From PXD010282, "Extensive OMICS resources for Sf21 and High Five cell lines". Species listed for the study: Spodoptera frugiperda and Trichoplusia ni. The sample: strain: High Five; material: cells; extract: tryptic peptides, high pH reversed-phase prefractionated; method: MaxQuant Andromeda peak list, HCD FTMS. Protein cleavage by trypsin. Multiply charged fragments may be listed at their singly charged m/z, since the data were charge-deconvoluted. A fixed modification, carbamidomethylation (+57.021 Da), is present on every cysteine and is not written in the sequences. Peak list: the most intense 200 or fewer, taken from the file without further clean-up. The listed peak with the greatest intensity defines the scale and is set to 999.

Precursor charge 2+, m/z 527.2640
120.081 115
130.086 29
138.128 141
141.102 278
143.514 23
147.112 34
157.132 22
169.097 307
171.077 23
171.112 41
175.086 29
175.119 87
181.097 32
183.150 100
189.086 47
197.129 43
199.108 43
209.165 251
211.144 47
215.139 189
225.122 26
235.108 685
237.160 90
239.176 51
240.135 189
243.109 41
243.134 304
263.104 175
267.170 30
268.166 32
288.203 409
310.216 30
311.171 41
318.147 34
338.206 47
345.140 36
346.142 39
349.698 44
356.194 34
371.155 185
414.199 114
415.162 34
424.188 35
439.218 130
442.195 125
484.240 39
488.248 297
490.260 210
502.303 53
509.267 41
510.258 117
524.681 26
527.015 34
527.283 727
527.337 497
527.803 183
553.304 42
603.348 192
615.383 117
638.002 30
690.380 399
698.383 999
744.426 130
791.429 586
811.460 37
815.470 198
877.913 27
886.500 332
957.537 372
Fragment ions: 175.119 [y_1 +R], 288.203 [y_2 +L], 490.260 [y_4 +SD], 603.348 [y_5 +I], 690.380 [y_6 +S], 791.429 [y_7 +T], 263.104 [b_2 +DF], 346.142 [b_3-H2O], 235.108 [a_2], 120.081 [imm(F)]
Proposed sequence: DFTSISDLR
Probability correct: 99%
Cleavages seen: 6 of 8 | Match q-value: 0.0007 | Neutral mass: 1052.513 Da